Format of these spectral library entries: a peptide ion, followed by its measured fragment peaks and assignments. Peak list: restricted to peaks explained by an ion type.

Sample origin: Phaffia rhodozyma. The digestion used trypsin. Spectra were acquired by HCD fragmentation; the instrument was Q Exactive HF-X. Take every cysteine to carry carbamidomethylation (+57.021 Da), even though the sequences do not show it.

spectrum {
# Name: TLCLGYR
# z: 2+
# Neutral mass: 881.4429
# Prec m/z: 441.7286
m/z | INTENSITY | Annotation
:--- | :--- | :---
133.043 | 0.15 | C(cam) immonium
136.076 | 0.08 | Y immonium
143.118 | 0.05 | int. LG-CO
158.092 | 0.02 | y1-NH3
171.113 | 0.02 | int. LG
175.119 | 0.11 | y1
187.144 | 1.00 | a2
197.128 | 0.01 | b2-H2O
215.139 | 0.15 | b2
246.127 | 0.09 | int. LC-CO
274.122 | 0.04 | int. LC
321.155 | 0.01 | y2-NH3
331.143 | 0.04 | int. CLG
334.662 | 0.04 | y5++
338.182 | 0.02 | y2
375.169 | 0.04 | b3
378.177 | 0.04 | y3-NH3
395.203 | 0.24 | y3
491.261 | 0.01 | y4-NH3
508.287 | 0.28 | y4
651.292 | 0.05 | y5-NH3
668.318 | 0.91 | y5
781.403 | 0.04 | y6
}
Reliability: 0.99

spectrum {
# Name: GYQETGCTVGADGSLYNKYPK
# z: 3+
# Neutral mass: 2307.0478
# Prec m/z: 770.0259
m/z | INTENSITY | Annotation
:--- | :--- | :---
129.102 | 0.12 | y1-H2O
136.076 | 0.67 | Y immonium
147.113 | 0.09 | y1
193.097 | 1.00 | a2
221.092 | 0.30 | b2
226.155 | 0.10 | y2-H2O
244.165 | 0.51 | y2
319.107 | 0.08 | int. TGC
349.150 | 0.12 | b3
407.229 | 0.17 | y3
535.286 | 0.10 | y9++
649.363 | 0.09 | y5
656.831 | 0.21 | y12++
706.361 | 0.15 | y13++
812.427 | 0.10 | y6
865.414 | 0.18 | y16++
915.941 | 0.18 | y17++
916.437 | 0.24 | y17++ isotope
971.948 | 0.08 | y18-NH3++
980.458 | 0.16 | y18++
1035.968 | 0.09 | y19-NH3++
1184.588 | 0.14 | y10
1312.652 | 0.35 | y12
1411.715 | 0.10 | y13
}
Reliability: 0.99

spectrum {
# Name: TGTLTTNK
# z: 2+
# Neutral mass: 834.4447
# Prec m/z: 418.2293
m/z | INTENSITY | Annotation
:--- | :--- | :---
129.102 | 0.50 | y1-H2O
130.086 | 0.21 | y1-NH3
131.082 | 0.37 | a2
141.066 | 0.03 | b2-H2O
147.113 | 0.27 | y1
159.076 | 0.66 | b2
175.108 | 0.09 | int. TT-CO
185.092 | 0.07 | int. TT-H2O
187.144 | 0.27 | int. TL-CO
197.128 | 0.07 | int. TL-H2O
198.087 | 0.04 | int. TN-H2O
203.103 | 0.09 | int. TT
215.139 | 0.15 | int. TL
216.098 | 0.08 | int. TN
232.129 | 0.07 | y4++
242.113 | 0.20 | b3-H2O
243.145 | 0.04 | y2-H2O
244.129 | 0.12 | y2-NH3
260.124 | 0.26 | b3
261.156 | 0.39 | y2
299.134 | 0.03 | int. TTN-H2O
317.145 | 0.03 | int. TTN
330.189 | 0.46 | y6-H2O++
344.192 | 0.04 | y3-H2O
345.175 | 0.07 | y3-NH3
355.197 | 0.10 | b4-H2O
358.700 | 0.48 | y7-H2O++
362.203 | 0.36 | y3
409.224 | 0.18 | precursor-H2O++
445.240 | 0.08 | y4-H2O
446.227 | 0.04 | y4-NH3
456.245 | 0.07 | b5-H2O
463.251 | 1.00 | y4
558.324 | 0.08 | y5-H2O
576.335 | 0.48 | y5
659.371 | 0.06 | y6-H2O
677.382 | 0.43 | y6
716.393 | 0.17 | y7-H2O
734.405 | 0.41 | y7
}
Reliability: 0.99

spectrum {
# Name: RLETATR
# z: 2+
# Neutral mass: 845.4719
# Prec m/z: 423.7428
m/z | INTENSITY | Annotation
:--- | :--- | :---
112.087 | 0.14 | R-NH3 immonium
157.108 | 0.13 | y1-H2O
158.092 | 0.22 | y1-NH3
175.119 | 0.92 | y1
258.156 | 0.05 | y2-H2O
259.140 | 0.14 | y2-NH3
276.167 | 0.21 | y2
399.235 | 0.13 | b3
414.738 | 0.14 | precursor-H2O++
415.230 | 1.00 | precursor-NH3++
448.252 | 0.17 | y4
500.288 | 0.07 | b4
543.326 | 0.07 | a5
554.294 | 0.06 | b5-NH3
571.320 | 0.29 | b5
577.293 | 0.21 | y5
644.373 | 0.14 | a6
654.359 | 0.08 | b6-H2O
672.367 | 0.22 | b6
690.378 | 0.37 | y6
}
Reliability: 0.99

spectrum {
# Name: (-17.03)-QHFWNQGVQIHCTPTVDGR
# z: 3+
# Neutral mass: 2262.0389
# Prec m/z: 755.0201
m/z | INTENSITY | Annotation
:--- | :--- | :---
110.072 | 0.16 | H immonium
120.081 | 0.14 | F immonium
175.119 | 0.22 | y1
221.104 | 0.38 | a2
232.140 | 0.56 | y2
249.099 | 1.00 | b2
396.166 | 0.52 | b3
554.250 | 0.08 | a4
582.248 | 0.08 | b4
644.335 | 0.27 | y6
696.289 | 0.08 | b5
720.357 | 0.19 | y13++
745.378 | 0.17 | y7
775.871 | 0.16 | y14-NH3++
841.406 | 0.20 | y15++
905.414 | 0.30 | y8
934.449 | 0.15 | y16++
980.440 | 0.07 | b8
1042.471 | 0.21 | y9
1108.497 | 0.08 | b9
}
Reliability: 0.99